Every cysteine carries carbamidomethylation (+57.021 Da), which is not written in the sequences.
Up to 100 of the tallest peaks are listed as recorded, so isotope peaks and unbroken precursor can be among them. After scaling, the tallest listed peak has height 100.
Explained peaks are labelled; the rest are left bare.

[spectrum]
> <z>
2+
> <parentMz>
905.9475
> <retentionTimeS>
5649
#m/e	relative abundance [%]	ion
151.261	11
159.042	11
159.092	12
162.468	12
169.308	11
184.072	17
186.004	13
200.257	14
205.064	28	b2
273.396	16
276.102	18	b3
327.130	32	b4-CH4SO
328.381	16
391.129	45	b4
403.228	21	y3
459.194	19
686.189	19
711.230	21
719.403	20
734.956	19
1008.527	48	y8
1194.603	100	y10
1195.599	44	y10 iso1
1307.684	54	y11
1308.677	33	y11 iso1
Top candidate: M(ox)GADLIADYIISEVER (0.90)
Modified residues: oxidation on M1
Theoretical neutral mass: 1809.8819 Da
Matched intensity: 65%
Cleavages seen: 7 of 15
Protein match: Trehalose phosphorylase (MMYC01_207158, A0A175W0C2)
Organism: Madurella mycetomatis
Observed mass: 1809.880 Da

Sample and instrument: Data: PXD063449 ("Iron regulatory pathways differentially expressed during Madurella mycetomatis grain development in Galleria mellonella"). Organism of origin: Madurella mycetomatis. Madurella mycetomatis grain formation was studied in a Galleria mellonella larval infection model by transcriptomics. Proteins were cut into peptides with trypsin. Fragmentation by HCD; spectra measured on Q Exactive.